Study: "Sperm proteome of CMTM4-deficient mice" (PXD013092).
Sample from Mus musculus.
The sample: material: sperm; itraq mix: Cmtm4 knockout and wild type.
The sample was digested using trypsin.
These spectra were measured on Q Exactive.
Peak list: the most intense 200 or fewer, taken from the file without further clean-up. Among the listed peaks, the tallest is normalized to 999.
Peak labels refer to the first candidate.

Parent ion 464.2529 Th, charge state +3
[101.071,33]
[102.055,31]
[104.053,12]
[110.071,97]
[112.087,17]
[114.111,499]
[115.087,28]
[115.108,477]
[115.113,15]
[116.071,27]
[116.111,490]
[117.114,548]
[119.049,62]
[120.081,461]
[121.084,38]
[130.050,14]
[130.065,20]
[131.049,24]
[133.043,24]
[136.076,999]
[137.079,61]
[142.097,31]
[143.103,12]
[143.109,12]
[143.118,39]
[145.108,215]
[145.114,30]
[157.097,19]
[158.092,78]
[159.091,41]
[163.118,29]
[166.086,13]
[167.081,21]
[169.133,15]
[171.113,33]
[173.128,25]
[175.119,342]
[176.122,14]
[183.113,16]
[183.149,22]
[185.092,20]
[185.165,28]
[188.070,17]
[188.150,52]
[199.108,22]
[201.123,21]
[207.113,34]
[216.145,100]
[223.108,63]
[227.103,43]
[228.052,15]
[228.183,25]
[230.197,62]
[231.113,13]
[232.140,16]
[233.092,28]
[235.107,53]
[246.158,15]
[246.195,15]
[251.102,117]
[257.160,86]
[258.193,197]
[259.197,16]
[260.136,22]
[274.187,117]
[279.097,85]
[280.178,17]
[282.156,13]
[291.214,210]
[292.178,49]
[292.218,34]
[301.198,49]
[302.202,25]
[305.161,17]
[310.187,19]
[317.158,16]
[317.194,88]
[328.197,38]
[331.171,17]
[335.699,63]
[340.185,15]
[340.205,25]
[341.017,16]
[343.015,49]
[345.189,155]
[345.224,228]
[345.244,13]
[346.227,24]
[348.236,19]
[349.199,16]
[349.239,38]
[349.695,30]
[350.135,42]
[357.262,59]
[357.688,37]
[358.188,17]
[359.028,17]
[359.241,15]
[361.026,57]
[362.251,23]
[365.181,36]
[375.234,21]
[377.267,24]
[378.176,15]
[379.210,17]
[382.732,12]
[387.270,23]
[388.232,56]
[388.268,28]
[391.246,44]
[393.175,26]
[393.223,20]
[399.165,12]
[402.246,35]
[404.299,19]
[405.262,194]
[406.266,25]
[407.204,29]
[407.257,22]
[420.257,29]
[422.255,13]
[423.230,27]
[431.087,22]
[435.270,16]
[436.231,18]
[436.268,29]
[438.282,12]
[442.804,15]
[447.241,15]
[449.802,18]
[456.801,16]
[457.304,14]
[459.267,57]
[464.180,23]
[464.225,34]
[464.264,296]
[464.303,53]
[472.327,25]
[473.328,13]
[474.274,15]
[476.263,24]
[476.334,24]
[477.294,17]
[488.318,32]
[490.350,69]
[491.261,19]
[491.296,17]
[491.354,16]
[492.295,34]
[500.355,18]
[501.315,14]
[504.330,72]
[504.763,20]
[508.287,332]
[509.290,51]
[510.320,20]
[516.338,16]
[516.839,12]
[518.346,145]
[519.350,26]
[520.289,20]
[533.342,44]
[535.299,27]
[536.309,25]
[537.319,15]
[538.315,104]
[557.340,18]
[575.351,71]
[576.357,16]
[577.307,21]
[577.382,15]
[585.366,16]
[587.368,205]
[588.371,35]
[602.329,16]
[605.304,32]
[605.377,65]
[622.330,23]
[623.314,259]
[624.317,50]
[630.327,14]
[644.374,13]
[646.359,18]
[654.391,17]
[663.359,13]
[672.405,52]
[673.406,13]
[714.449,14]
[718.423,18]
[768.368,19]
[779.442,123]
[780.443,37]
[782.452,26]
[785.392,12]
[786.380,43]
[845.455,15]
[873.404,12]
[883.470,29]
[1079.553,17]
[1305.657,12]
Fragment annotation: y1 +R (175.119), y2 +V (274.187), y3 +A (345.224), y4 +Y (508.287), y5 +D (623.314), y6 +Y (786.380), y7 +S (873.404), b1 +[+144.1021]-L (258.193), b2 +F (405.262), b3 +L (518.346), b4 +S (605.377), b6 +YD (883.470), y1-NH3 (158.092), y2-NH3 (257.160), y3-NH3 (328.197), y4-NH3 (491.261), y5-H2O (605.304), y6-H2O (768.368), b4-H2O (587.368), a1 (230.197), a2 (377.267), a3 (490.350), a4 (577.382), int. AV-CO (143.118), int. AV (171.113), int. LS-CO (173.128), int. LS-H2O (183.113), int. LS (201.123), int. YA-CO (207.113), int. SY-CO (223.108), int. SY-H2O (233.092), int. YA (235.107), int. SY (251.102), int. YD (279.097), int. DYA (350.135), imm R-NH3 (112.087), imm F (120.081), imm Y (136.076), cleaved tag (145.108), reporter (114.111), reporter (115.108), reporter (115.113), reporter (116.111), reporter (117.114), imm F M+1 (121.084), imm Y M+1 (137.079), y1 M+1 (176.122), b1 M+1 (259.197), y3 M+1 (346.227), b2 M+1 (406.266), a3 M+1 (491.354), y4 M+1 (509.290), b3 M+1 (519.350), b4-H2O M+1 (588.371), y5 M+1 (624.317)
Match: [+144.1021]-LFLSYDYAVR
Match confidence: firm
Mods: an iTRAQ 4-plex tag on the N-terminus | Theoretical neutral mass: 1389.7414 Da | Error: -3.3 ppm | Explained intensity: 61% | Bonds covered: 9 of 9 | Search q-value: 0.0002 | From protein: Prenylcysteine oxidase 1 (Pcyox1, Q9CQF9) | Residues: 421-430 | Taxon: Mus musculus | Stretches of unproven order: none